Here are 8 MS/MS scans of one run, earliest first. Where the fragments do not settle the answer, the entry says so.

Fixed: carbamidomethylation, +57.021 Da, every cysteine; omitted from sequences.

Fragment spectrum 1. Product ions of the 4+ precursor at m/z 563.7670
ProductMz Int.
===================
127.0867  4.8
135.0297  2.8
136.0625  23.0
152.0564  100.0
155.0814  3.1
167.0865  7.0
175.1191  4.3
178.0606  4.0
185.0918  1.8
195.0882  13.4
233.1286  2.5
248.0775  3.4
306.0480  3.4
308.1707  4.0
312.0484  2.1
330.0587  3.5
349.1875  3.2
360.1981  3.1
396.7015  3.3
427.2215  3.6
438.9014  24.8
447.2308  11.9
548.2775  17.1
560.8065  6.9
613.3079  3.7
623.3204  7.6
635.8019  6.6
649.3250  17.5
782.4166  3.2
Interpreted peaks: 175.1191 (y1 +R) | 360.1981 (y3 +AN) | 447.2308 (y4 +S) | 548.2775 (y5 +T) | 649.3250 (y6 +T) | 195.0882 (b2 +GH) | 308.1707 (b3 +L) | 623.3204 (b12-H3PO4^2+)
Best hit: GHLSRPEAQSLS[Phospho]PYTTSANR 0.60 / GHLSRPEAQS[Phospho]LSPYTTSANR 0.20 / GHLS[Phospho]RPEAQSLSPYTTSANR 0.10
The peaks do not settle the modification site.
Protein's organism: Homo sapiens
Measured neutral mass: 2251.039 Da

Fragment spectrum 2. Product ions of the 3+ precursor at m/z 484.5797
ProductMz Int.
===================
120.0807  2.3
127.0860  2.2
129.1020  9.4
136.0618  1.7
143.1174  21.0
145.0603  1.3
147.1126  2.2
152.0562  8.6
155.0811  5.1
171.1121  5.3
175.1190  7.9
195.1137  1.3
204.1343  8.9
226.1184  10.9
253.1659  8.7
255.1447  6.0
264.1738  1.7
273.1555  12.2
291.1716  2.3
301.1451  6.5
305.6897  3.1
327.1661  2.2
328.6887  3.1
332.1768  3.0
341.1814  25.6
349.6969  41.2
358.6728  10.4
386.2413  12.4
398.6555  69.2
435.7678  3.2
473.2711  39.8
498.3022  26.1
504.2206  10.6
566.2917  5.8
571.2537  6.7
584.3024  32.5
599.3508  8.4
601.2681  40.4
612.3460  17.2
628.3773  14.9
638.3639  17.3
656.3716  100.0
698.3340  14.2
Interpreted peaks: 147.1126 (y1 +K) | 204.1343 (y2 +G) | 571.2537 (y5 +SLS[Phospho]) | 498.3022 (b4) | 599.3508 (b5 +T) | 656.3716 (b6 +G) | 328.6887 (b6^2+) | 129.1020 (y1-H2O) | 273.1555 (y3-H3PO4) | 386.2413 (y4-H3PO4) | 473.2711 (y5-H3PO4) | 349.6969 (y7-H3PO4^2+) | 253.1659 (b2-NH3) | 127.0860 (b2-NH3^2+) | 291.1716 (b5-H2O^2+) | 638.3639 (b6-H2O) | 628.3773 (a6) | 155.0811 (int(GP)) | 226.1184 (int(PQ))
Best hit: LRLDTGPQSLS[Phospho]GK 0.95
Backbone bonds with an ion: 6 of 12
Protein's organism: Homo sapiens
Measured neutral mass: 1450.717 Da

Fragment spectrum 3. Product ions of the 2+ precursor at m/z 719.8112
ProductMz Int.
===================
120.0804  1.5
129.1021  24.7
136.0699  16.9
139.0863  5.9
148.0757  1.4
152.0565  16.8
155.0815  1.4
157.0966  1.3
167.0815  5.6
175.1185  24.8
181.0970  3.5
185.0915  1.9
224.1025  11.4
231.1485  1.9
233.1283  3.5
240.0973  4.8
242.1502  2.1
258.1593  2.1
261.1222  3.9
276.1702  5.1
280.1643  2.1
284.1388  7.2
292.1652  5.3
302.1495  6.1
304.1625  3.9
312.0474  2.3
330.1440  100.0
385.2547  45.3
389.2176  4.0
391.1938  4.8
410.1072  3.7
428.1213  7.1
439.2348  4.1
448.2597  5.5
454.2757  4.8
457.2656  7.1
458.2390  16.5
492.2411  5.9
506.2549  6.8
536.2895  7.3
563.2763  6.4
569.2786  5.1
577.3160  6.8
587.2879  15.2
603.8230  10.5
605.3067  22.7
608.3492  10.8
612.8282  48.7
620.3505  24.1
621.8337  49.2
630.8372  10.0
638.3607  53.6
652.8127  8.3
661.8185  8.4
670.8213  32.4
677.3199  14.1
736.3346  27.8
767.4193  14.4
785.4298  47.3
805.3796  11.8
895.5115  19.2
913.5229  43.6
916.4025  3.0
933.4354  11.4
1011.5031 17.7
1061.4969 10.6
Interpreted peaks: 175.1185 (y1 +R) | 385.2547 (y3 +PL) | 736.3346 (y6 +PSS[Phospho]) | 1011.5031 (y8 +KF) | 506.2549 (y8^2+) | 428.1213 (b3 +S[Phospho]PY) | 454.2757 (y4-H3PO4) | 638.3607 (y6-H3PO4) | 785.4298 (y7-H3PO4) | 913.5229 (y8-H3PO4) | 457.2656 (y8-H3PO4^2+) | 167.0815 (b2-H3PO4) | 330.1440 (b3-H3PO4) | 410.1072 (b3-H2O) | 458.2390 (b4-H3PO4) | 605.3067 (b5-H3PO4) | 670.8213 (precursor-H3PO4^2+) | 157.0966 (int(PS-CO)) | 185.0915 (int(PS)) | 233.1283 (int(PY-CO)) | 261.1222 (int(PY)) | 276.1702 (int(KF)) | 292.1652 (int(YK)) | 389.2176 (int(PYK)) | 439.2348 (int(YKF)) | 536.2895 (int(PYKF)) | 120.0804 (immonium F)
Best hit: S[Phospho]PYKFPSS[Phospho]PLR 0.98
Backbone bonds with an ion: 4 of 10
Protein's organism: Homo sapiens
Measured neutral mass: 1437.608 Da

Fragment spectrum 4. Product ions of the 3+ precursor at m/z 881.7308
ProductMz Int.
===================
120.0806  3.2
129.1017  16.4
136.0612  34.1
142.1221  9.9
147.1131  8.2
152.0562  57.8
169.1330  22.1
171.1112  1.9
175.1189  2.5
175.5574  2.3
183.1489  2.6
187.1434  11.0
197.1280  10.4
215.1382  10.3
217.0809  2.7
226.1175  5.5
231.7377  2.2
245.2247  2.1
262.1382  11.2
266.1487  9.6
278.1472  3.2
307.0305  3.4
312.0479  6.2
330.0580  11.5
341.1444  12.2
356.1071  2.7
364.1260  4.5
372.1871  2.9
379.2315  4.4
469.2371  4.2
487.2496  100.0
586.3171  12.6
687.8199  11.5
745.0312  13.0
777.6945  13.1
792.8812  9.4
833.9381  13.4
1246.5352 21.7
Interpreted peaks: 147.1131 (y1 +K) | 262.1382 (y2 +D) | 487.2496 (y4 +PQ) | 586.3171 (y5 +V) | 1246.5352 (y11) | 687.8199 (y12^2+ +K) | 792.8812 (y14^2+ +PI) | 215.1382 (b2 +LT) | 129.1017 (y1-H2O) | 372.1871 (y3-H2O) | 469.2371 (y4-H2O) | 197.1280 (b2-H2O) | 187.1434 (a2) | 226.1175 (int(PQ)) | 341.1444 (int(PQD)) | 364.1260 (int(PVS[Phospho]))
Best hit: LTPVS[Phospho]LSNS[Phospho]PIKGADCQEVPQDK 0.35 / LTPVSLS[Phospho]NS[Phospho]PIKGADCQEVPQDK 0.25 / LT[Phospho]PVSLSNS[Phospho]PIKGADCQEVPQDK 0.10 / LTPVS[Phospho]LS[Phospho]NSPIKGADCQEVPQDK 0.10
The peaks do not settle the modification site.
Protein's organism: Homo sapiens
Measured neutral mass: 2642.171 Da

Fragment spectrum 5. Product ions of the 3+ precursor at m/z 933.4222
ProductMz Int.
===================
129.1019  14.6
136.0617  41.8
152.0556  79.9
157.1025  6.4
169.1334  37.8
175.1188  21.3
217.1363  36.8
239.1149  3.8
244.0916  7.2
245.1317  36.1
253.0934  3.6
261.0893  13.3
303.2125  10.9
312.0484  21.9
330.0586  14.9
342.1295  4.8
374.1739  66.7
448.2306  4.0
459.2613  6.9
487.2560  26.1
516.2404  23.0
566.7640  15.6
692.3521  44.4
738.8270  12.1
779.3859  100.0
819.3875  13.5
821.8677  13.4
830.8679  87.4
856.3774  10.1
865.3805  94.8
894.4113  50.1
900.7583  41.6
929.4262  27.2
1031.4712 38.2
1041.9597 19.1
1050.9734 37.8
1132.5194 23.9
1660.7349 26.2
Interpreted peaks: 175.1188 (y1 +R) | 448.2306 (y3 +CL) | 692.3521 (y5 +PF) | 779.3859 (y6 +S) | 894.4113 (y7 +D) | 1031.4712 (y8 +H) | 516.2404 (y8^2+) | 1132.5194 (y9 +T) | 566.7640 (y9^2+) | 738.8270 (y12^2+ +SQE) | 1660.7349 (y14 +PS) | 830.8679 (y14^2+) | 245.1317 (b2 +LM) | 374.1739 (b3 +E) | 487.2560 (b4 +L) | 821.8677 (y14-H2O^2+) | 865.3805 (y15-H3PO4^2+) | 929.4262 (y16-H3PO4^2+) | 1050.9734 (y18-H3PO4^2+) | 217.1363 (a2) | 459.2613 (a4) | 900.7583 (precursor-H3PO4^3+) | 239.1149 (int(TH)) | 244.0916 (int(NE)) | 253.0934 (int(HD)) | 261.0893 (int(ME))
Best hit: LMELLNEKS[Phospho]PSSQETHDSPFCLR 0.98
Backbone bonds with an ion: 12 of 22
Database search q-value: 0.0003
Protein's organism: Homo sapiens
Measured neutral mass: 2797.245 Da

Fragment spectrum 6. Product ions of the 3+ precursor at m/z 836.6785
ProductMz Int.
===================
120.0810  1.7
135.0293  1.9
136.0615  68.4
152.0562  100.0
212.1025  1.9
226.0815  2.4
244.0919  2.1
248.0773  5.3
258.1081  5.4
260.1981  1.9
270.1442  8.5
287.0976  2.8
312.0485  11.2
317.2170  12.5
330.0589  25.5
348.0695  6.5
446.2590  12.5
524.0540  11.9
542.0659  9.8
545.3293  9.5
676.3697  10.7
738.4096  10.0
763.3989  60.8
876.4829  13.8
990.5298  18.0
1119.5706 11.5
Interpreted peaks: 260.1981 (y2 +LK) | 317.2170 (y3 +G) | 446.2590 (y4 +E) | 545.3293 (y5 +V) | 676.3697 (y6 +M) | 763.3989 (y7 +S) | 876.4829 (y8 +I) | 990.5298 (y9 +N) | 1119.5706 (y10 +E) | 270.1442 (b3-H2O)
Best hit: SSLSNCNSDS[Phospho]EQENISMVEGLK 0.20 / S[Phospho]SLSNCNSDSEQENISMVEGLK 0.20 / SSLSNCNS[Phospho]DSEQENISMVEGLK 0.20 / SS[Phospho]LSNCNSDSEQENISMVEGLK 0.20
The peaks do not settle the modification site.
Measured neutral mass: 2507.014 Da

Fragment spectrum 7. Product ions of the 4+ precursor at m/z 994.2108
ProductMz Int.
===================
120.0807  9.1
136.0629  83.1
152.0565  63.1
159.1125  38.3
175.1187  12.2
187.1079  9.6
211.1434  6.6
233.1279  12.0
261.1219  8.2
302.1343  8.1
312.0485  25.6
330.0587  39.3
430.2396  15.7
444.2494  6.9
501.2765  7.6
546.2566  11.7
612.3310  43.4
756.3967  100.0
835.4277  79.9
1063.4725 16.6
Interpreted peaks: 175.1187 (y1 +R) | 430.2396 (y4 +PAS) | 501.2765 (y5 +A) | 756.3967 (y8 +PGT) | 261.1219 (b2 +YP) | 546.2566 (b5 +LGD) | 233.1279 (a2) | 120.0807 (immonium F)
Best hit: YPLGDGCSTLLADVLQTHNAAFQEHGAPSS[Phospho]PGTAPASR 0.45 / YPLGDGCSTLLADVLQTHNAAFQEHGAPS[Phospho]SPGTAPASR 0.05
The peaks do not settle the modification site.
Measured neutral mass: 3972.814 Da

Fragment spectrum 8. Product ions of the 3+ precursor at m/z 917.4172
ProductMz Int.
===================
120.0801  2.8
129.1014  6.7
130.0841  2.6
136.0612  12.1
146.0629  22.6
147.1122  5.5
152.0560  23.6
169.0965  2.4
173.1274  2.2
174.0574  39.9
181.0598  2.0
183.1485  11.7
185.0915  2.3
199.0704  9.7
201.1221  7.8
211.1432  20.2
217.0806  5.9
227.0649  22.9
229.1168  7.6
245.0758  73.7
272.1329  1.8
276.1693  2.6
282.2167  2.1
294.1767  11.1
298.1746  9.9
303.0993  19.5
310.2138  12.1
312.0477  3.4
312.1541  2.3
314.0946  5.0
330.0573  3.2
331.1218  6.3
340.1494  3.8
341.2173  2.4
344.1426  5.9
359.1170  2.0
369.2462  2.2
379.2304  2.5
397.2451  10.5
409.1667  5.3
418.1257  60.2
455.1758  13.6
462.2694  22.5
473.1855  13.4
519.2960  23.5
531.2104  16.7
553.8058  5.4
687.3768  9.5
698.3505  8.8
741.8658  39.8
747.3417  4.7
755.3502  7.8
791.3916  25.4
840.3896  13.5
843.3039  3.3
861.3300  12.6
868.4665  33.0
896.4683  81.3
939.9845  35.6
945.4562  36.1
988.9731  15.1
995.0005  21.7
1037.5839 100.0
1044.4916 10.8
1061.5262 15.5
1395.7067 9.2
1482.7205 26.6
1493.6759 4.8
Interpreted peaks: 147.1122 (y1 +K) | 294.1767 (y2 +F) | 462.2694 (y4 +PA) | 687.3768 (y6 +PQ) | 1037.5839 (y9 +PPR) | 519.2960 (y9^2+) | 1493.6759 (y13) | 747.3417 (y13^2+) | 840.3896 (y15^2+ +VS) | 945.4562 (y17^2+ +PL) | 988.9731 (y18^2+ +S) | 174.0574 (b1 +[Acetyl]-M) | 303.0993 (b2 +E) | 418.1257 (b3 +D) | 531.2104 (b4 +L) | 861.3300 (b7 +DQS) | 129.1014 (y1-H2O) | 130.0841 (y1-NH3) | 276.1693 (y2-H2O) | 553.8058 (y10-H3PO4^2+) | 1395.7067 (y13-H3PO4) | 698.3505 (y13-H3PO4^2+) | 1482.7205 (y14-H3PO4) | 741.8658 (y14-H3PO4^2+) | 896.4683 (y17-H3PO4^2+) | 939.9845 (y18-H3PO4^2+) | 1044.4916 (y19-NH3^2+) | 1061.5262 (y20-H3PO4^2+) | 146.0629 (a1) | 169.0965 (int(PA)) | 183.1485 (int(PL-CO)) | 185.0915 (int(SP)) | 201.1221 (int(DL-CO)) | 211.1432 (int(PL)) | 217.0806 (int(ED-CO)) | 227.0649 (int(ED-H2O)) | 229.1168 (int(DL)) | 245.0758 (int(ED)) | 298.1746 (int(SPL)) | 310.2138 (int(PLV)) | 331.1218 (int(DQS)) | 344.1426 (int(DLD)) | 397.2451 (int(SPLV)) | 473.1855 (int(EDLD)) | 120.0801 (immonium F)
Best hit: [Acetyl]-MEDLDQSPLVSSSDS[Phospho]PPRPQPAFK 0.98
Backbone bonds with an ion: 13 of 23
Protein's organism: Homo sapiens
Measured neutral mass: 2749.230 Da

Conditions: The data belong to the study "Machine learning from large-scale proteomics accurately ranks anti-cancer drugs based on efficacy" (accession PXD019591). organism=Homo sapiens. The digest was prepared with trypsin. Measurements were performed with Q Exactive Plus as the instrument.